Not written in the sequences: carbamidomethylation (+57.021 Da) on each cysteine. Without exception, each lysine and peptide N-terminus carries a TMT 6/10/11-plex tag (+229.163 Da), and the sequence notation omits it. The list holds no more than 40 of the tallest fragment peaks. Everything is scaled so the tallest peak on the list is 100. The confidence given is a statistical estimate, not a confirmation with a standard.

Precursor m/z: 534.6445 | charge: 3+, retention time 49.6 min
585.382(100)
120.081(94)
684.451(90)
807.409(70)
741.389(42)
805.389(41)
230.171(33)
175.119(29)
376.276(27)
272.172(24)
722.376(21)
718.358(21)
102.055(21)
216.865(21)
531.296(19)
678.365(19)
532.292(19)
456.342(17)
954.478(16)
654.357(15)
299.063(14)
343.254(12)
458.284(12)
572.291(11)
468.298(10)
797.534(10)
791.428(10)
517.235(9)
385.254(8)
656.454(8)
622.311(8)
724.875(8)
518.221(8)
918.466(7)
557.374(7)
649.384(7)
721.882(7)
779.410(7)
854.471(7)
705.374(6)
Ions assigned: y1 = 175.119, y2 = 272.172, y3 = 385.254, y4 = 532.292, y6 = 718.358, y7 = 805.389, y8 = 918.466, b1 = 343.254, b2 = 456.342, b3 = 585.382, b4 = 684.451, b5 = 797.534, y6-CH4SO = 654.357, y7-CH4SO = 741.389, y8-CH4SO = 854.471, a4 = 656.454, imm E = 102.055, tag ion = 230.171
Interpretation: LLEVLSGEM[Oxidation]LPR [99%]
PTMs: oxidation on M9
Elemental formula: C68[13C]4H125N16[15N]O21S
Theoretical neutral mass: 1600.9061 Da
Precursor error: +3.5 ppm
Matched intensity: 55%
Bond coverage: 10 of 11
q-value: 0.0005
Neutral mass: 1600.912 Da

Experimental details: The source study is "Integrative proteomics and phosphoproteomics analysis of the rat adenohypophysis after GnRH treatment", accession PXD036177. The biological source of the sample is Rattus norvegicus. Peptides were generated by digestion with trypsin. Peptides were fragmented with HCD and the spectra were recorded on Q Exactive HF.